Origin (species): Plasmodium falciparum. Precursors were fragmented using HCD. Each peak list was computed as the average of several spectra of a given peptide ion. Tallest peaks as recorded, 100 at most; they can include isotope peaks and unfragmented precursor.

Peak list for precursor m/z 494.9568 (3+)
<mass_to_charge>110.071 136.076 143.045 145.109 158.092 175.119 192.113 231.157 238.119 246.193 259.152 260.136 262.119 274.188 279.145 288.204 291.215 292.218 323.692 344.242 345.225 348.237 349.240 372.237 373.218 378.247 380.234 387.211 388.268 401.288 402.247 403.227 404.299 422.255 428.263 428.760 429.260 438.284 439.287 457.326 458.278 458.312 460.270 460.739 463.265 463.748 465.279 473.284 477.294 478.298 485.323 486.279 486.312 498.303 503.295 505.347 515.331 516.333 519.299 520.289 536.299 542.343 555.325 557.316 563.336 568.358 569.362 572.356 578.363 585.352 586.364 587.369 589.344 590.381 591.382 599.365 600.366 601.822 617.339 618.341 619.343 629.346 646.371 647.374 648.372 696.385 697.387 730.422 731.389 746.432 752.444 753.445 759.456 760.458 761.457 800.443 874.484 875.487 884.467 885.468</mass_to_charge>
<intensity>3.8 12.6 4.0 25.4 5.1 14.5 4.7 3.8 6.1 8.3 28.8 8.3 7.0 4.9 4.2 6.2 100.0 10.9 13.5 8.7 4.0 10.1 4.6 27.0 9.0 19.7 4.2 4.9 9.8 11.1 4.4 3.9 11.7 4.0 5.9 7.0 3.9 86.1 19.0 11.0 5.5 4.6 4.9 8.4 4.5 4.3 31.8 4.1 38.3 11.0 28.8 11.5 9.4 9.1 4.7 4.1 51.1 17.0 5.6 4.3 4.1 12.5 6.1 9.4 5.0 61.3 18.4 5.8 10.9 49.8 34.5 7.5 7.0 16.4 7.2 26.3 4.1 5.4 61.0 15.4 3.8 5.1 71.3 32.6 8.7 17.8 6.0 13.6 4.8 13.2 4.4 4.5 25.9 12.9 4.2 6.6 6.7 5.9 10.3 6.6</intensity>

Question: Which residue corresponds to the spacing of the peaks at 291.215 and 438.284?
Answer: The gap equals 147.069 and corresponds to phenylalanine (F), which has a residue mass of 147.068.

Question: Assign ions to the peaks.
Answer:
145.11,whole tag
231.16,a1
259.15,b1
274.19,y1-NH3
291.22,y1
292.22,y1 iso1
344.24,a2
372.24,b2
438.28,y2
439.29,y2 iso1
457.33,a3
485.32,b3
568.36,b4-H2O
569.36,b4-H2O iso1
585.35,y3
586.36,b4
587.37,b4 iso1
696.39,y4-NH3
697.39,y4-NH3 iso1
752.44,b6-H2O
800.44,y5

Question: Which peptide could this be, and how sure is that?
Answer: (itraq4)-NIITPSQFFK(itraq4)
Assignment confidence: high, 99%